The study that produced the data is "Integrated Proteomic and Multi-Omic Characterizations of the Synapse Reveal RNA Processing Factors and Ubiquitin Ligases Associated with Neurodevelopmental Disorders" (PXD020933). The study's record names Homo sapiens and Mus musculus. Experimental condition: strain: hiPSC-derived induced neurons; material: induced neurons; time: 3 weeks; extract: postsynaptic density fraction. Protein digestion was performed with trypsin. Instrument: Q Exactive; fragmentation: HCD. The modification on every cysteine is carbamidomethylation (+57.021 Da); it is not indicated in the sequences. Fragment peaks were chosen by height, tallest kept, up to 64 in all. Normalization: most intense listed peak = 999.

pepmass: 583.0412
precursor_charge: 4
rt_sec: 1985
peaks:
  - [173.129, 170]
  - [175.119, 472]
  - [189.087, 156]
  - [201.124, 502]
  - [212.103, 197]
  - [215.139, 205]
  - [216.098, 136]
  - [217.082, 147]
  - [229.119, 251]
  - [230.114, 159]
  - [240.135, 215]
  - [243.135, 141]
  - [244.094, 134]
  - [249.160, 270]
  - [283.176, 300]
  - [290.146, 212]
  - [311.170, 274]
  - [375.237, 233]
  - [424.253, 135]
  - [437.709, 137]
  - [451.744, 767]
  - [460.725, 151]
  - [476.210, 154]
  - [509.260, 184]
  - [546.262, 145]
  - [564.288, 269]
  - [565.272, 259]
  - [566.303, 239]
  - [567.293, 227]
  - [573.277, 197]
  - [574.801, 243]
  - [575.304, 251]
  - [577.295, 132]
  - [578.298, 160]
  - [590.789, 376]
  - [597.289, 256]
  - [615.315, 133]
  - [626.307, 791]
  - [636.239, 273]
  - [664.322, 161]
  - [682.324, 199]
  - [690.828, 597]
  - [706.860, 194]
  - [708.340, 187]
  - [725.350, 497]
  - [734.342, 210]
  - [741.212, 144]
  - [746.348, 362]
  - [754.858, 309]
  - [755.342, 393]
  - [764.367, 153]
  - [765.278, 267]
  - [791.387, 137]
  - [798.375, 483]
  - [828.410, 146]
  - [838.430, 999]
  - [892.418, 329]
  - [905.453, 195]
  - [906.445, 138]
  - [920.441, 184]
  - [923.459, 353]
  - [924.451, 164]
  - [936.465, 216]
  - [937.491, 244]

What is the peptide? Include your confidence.
VEKYTISQEAYDQRQDTVR (high)

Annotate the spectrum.
175.12: y1, 375.24: y3, 451.74: y7^2+, 509.26: y8^2+, 590.79: y9^2+, 626.31: y10^2+, 690.83: y11^2+, 754.86: y12^2+, 798.38: y13^2+, 905.45: y15^2+, 229.12: b2, 311.17: b5^2+, 920.44: b15^2+, 682.32: y11-NH3^2+, 746.35: y12-NH3^2+, 201.12: a2

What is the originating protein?
Tubulin-folding cofactor B (TBCB, Q99426, Homo sapiens), residues 104 to 122.

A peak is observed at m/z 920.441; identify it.
Assignment for m/z 920.441: b15^2+, i.e. the first 15 residues (VEKYTISQEAYDQRQ), charge 2+.